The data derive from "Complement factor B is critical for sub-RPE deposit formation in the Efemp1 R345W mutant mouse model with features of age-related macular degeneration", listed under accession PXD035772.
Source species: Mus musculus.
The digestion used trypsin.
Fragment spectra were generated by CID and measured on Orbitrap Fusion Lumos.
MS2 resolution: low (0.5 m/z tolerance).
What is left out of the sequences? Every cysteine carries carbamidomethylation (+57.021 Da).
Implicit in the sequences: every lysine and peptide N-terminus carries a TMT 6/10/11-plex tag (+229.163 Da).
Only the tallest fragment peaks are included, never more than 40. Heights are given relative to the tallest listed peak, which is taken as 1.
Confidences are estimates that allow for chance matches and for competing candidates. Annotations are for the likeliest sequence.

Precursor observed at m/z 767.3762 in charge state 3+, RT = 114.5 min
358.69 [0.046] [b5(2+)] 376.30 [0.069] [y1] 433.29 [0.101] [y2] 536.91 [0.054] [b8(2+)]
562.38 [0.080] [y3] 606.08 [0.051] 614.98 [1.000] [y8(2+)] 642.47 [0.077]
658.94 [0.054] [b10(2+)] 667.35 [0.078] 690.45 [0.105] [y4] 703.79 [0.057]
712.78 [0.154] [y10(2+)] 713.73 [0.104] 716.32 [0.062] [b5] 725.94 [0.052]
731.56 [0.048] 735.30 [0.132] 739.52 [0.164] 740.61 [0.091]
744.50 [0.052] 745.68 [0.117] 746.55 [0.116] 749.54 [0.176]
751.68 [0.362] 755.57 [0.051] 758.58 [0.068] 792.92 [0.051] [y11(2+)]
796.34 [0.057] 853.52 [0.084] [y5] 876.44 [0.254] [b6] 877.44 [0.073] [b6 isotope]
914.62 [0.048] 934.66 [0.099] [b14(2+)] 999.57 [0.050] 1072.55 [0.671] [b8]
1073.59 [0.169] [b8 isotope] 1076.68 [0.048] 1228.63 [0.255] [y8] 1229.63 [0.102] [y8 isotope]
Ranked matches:
* VDGQSCPVPM[+15.9949]MYQEGK (0.65)
* VDGQSCPVPMM[+15.9949]YQEGK (0.35)
Species: Mus musculus | Measured neutral mass: 2299.107 Da